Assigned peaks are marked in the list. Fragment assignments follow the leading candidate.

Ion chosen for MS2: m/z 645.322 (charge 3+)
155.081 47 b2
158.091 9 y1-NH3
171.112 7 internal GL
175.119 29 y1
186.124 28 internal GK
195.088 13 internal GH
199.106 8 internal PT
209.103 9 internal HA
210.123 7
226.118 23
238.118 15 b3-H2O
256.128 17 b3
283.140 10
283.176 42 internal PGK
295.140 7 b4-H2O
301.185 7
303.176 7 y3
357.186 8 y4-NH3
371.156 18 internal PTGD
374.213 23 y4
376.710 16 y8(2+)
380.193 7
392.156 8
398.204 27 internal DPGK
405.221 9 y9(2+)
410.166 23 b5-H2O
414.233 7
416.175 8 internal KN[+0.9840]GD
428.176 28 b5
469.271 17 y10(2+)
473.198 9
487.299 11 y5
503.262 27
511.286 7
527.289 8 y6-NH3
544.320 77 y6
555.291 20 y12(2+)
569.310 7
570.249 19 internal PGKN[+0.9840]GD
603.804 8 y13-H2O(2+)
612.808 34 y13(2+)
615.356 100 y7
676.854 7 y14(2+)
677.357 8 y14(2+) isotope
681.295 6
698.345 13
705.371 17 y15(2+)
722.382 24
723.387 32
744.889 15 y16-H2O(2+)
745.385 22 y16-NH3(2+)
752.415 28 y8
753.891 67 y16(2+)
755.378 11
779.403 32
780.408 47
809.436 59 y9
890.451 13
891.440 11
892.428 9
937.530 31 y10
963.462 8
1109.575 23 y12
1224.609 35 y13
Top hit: GPTGDPGKN[+0.9840]GDKGHAGLAGAR, confident
Calculated mass: 1932.9402 Da | Cleavages seen: 16 of 20 | Protein: Collagen alpha-2(I) chain (COL1A2, P08123) | Protein positions: 499-519 | Protein's organism: Homo sapiens | Neutral mass: 1932.944 Da | Order taken from the database: G1-P2, G4-D5, G10-D11, G19-A20

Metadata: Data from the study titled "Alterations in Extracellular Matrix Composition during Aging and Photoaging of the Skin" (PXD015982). The sample was prepared from Homo sapiens. Sample conditions: material: skin, forearm (sun-exposed). Proteolysis was carried out with trypsin. The experiment used LTQ Orbitrap Velos as its mass spectrometer.